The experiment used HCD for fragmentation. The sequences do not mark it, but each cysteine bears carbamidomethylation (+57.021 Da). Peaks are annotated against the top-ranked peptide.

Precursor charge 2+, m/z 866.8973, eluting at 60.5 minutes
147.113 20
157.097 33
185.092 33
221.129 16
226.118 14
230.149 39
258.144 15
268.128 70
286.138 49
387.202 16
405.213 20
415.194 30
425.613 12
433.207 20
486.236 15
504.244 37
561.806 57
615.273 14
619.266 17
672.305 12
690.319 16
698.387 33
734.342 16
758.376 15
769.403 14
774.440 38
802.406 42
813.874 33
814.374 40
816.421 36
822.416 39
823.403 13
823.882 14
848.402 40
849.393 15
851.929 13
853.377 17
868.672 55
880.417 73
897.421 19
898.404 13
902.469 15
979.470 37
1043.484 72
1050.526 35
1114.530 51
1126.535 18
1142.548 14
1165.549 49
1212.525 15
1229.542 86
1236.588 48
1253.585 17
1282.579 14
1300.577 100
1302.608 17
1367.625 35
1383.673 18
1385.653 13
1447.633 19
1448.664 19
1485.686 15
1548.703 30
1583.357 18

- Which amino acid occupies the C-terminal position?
  Lysine (K).

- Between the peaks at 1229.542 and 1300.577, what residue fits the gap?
  Gap of 71.035 observed, consistent with residue mass 71.037 for alanine (A).

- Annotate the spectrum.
  - 147.113: y1
- 157.097: a2
- 185.092: b2
- 258.144: a3
- 268.128: b3-H2O
- 286.138: b3
- 405.213: a4
- 415.194: b4-H2O
- 433.207: b4
- 486.236: b5-H2O
- 504.244: b5
- 615.273: y11++
- 619.266: b6
- 672.305: b7-H2O
- 690.319: b7
- 814.374: y15-H2O++
- 816.421: y8-CH4SO
- 853.377: b8
- 880.417: y8
- 1043.484: y9
- 1050.526: y10-CH4SO
- 1114.530: y10
- 1165.549: y11-CH4SO
- 1212.525: y11-NH3
- 1229.542: y11
- 1236.588: y12-CH4SO
- 1282.579: y12-H2O
- 1300.577: y12
- 1447.633: y13
- 1548.703: y14

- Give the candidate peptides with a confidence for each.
  SPTFADAYSNM(ox)GNTLK
Reliability: firm, 99%
Alternative assignments: -

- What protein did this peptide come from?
  UDP-N-acetylglucosamine--peptide N-acetylglucosaminyltransferase 110 kDa subunit (OGT, O15294), residues 391 to 406.

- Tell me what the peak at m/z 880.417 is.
  Ion y8 is the peak at m/z 880.417: the last 8 residues (SNMGNTLK), charge 1+.

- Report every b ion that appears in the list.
  b2, b3, b4, b5, b6, b7 and b8.